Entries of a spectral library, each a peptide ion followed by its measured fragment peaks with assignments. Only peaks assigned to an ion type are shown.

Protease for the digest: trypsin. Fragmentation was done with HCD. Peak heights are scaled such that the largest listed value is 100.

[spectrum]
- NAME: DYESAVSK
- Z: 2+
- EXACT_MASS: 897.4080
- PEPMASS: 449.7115
#peak_mz	height	annotation
143.1177	11	int(AV-CO)
147.1125	7	y1
159.0760	1	int(SA)
171.1127	9	int(AV)
187.1071	3	int(VS)
216.1336	6	y2-H2O
234.1444	28	y2
251.1022	100	a2
258.1446	3	int(SAV)
261.0857	4	b2-H2O
265.1165	2	int(YE-CO)
270.1083	6	int(ESA-H2O)
279.0971	8	b2
288.1189	11	int(ESA)
293.1133	2	int(YE)
333.2125	9	y3
345.1761	1	int(SAVS)
387.1872	2	int(ESAV)
404.2506	5	y4
491.2806	23	y5
602.3134	11	y6-H2O
620.3234	36	y6
Assignment confidence: 99%

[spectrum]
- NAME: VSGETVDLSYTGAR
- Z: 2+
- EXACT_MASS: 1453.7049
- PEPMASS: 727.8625
#peak_mz	height	annotation
145.0603	2	int(SG)
159.1127	13	a2
169.0974	3	b2-H2O
173.1281	7	int(TV-CO)
175.1191	8	y1
183.1127	3	int(TV-H2O)
187.0709	9	int(GE)
187.1075	12	b2
201.1235	8	int(TV)
226.1180	12	b3-H2O
244.1287	4	b3
270.1080	4	int(GET-H2O)
274.1029	13	int(SGE)
288.1185	3	int(GET)
303.1778	9	y3
316.1499	2	int(TVD)
345.1774	4	a4
373.1722	7	b4
375.1532	9	int(SGET)
404.2245	10	y4
456.2090	15	b5-H2O
474.2194	4	b5
555.2806	3	b6-H2O
567.2889	15	y5
654.3219	49	y6
767.4022	45	y7
882.4314	100	y8
981.4997	42	y9
1082.5460	44	y10
1268.6160	23	y12
1269.6229	26	y12 isotope
1355.6440	14	y13
Assignment confidence: 99%